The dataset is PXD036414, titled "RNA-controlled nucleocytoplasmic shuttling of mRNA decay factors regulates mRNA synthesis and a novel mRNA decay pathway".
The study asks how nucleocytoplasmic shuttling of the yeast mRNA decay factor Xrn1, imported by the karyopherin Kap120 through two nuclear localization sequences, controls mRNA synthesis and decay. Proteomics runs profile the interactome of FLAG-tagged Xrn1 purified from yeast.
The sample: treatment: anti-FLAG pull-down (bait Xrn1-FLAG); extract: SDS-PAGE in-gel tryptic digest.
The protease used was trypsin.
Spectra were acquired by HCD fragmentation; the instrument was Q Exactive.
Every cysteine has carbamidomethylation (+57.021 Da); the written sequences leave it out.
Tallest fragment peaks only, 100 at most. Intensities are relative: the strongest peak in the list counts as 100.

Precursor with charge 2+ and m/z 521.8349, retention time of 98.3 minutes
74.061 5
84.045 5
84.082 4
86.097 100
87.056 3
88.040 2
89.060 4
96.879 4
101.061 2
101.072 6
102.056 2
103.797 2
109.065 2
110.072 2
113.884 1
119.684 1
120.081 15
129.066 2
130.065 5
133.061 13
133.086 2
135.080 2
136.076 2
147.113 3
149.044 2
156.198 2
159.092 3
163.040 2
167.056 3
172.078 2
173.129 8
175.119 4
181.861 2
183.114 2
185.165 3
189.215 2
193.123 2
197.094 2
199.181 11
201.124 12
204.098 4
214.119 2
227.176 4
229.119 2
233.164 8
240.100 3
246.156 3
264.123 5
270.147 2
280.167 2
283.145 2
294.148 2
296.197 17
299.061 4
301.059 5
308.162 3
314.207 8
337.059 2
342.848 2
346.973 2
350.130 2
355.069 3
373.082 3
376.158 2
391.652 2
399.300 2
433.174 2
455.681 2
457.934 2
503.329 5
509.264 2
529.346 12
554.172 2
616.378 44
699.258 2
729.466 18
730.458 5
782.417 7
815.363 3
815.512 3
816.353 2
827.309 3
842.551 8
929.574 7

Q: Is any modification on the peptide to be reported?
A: No modification to report.

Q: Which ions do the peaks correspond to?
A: 175.119 y1 +R | 246.156 y2 +A | 529.346 y5 +GII | 616.378 y6 +S | 729.466 y7 +I | 842.551 y8 +L | 929.574 y9 +S | 201.124 b2 +LS | 314.207 b3 +L | 183.114 b2-H2O | 296.197 b3-H2O | 173.129 a2 | 199.181 LI-CO internal | 227.176 LI internal | 86.097 imm(L/I)

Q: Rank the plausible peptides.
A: LSLISGIIAR (prob. 99%)

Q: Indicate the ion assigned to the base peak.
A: The identity of the m/z 86.097 peak is imm(L/I): the immonium ion of leucine or isoleucine.

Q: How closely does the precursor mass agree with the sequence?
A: Theoretical m/z 521.8346; mass error +0.6 ppm.

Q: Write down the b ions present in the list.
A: b2 and b3.